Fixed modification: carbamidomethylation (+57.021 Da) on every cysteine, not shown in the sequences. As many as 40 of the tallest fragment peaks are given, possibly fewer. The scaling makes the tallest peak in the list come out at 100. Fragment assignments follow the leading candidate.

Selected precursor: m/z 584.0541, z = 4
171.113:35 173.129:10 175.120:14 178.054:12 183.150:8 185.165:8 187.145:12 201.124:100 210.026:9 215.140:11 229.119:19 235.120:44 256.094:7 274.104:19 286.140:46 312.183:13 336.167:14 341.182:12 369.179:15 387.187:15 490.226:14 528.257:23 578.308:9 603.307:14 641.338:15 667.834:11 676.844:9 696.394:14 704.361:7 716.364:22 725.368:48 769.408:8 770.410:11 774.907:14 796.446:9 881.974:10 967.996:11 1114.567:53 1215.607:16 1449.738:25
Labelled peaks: y1 175.120; y2 312.183; y4 528.257; y5 641.338; y6 769.408; y9 1114.567; y10 1215.607; y11++ 676.844; y12 1449.738; y12++ 725.368; y13++ 774.907; y15++ 881.974; y17++ 967.996; b2 171.113; b3 286.140; y11-H2O++ 667.834; y12-H2O++ 716.364; LS-CO internal 173.129; TI-CO internal 187.145; LS internal 201.124; TI internal 215.140; ID internal 229.119; PH internal 235.120; GDT-H2O internal 256.094; GDT internal 274.104; PHT internal 336.167; IGDT internal 387.187
Best match: GIDIGDTIVPHTPFTQLSEHR
Assignment confidence: 99%
Also possible: none found
Mods: none; Chemical formula: C103H161N29O33; Theoretical neutral mass: 2332.1812 Da; Precursor error: +2.6 ppm; Bond coverage: 14 of 20; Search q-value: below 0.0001; Precursor neutral mass: 2332.187 Da

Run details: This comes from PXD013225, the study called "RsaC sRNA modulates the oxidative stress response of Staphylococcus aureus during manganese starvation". The sample is from Staphylococcus aureus. Sample details: material: cytoplasmic proteins; method: label-free nanoLC-MS/MS. The protease here was trypsin.